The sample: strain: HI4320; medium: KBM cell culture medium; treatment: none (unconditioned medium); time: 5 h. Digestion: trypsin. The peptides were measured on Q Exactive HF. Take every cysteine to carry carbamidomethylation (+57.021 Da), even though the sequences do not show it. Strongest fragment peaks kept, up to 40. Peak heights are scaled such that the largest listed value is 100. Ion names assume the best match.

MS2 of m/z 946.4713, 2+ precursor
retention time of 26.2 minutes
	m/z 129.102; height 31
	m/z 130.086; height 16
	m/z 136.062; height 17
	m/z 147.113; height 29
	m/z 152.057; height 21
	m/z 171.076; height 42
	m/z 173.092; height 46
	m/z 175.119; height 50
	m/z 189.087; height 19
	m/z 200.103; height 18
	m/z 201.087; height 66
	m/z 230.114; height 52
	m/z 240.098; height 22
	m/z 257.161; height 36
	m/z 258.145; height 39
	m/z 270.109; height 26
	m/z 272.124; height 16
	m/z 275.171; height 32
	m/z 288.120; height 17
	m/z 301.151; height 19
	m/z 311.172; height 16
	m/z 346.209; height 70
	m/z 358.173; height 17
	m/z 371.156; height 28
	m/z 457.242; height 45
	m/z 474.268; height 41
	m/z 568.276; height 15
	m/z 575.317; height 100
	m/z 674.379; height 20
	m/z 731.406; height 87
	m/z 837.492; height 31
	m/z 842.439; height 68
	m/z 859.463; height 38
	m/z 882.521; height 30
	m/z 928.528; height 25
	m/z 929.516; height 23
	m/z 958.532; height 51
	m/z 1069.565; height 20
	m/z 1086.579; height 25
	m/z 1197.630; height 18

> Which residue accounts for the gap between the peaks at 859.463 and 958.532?
The two peaks differ by 99.069; this matches valine (V), residue mass 99.068.

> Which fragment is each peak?
ion	m/z
y1	147.113
y2	275.171
y3	346.209
y4	474.268
y5	575.317
y6	674.379
y7	731.406
y8	859.463
y9	958.532
b2	201.087
b3	288.120
y1-H2O	129.102
y1-NH3	130.086
y2-H2O	257.161
y2-NH3	258.145
y4-NH3	457.242
y8-NH3	842.439
y10-NH3	1069.565
y11-NH3	1197.630
b3-H2O	270.109
b4-H2O	371.156
a2	173.092
ST-H2O internal	171.076
ST internal	189.087
QA internal	200.103
TQ internal	230.114
TQA internal	301.151
TQQ internal	358.173

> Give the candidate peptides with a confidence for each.
* AESTSTTQQVQGVTQAQK | confident, 99%

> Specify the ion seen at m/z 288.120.
m/z 288.120 is b3: the first 3 residues (AES), charge 1+.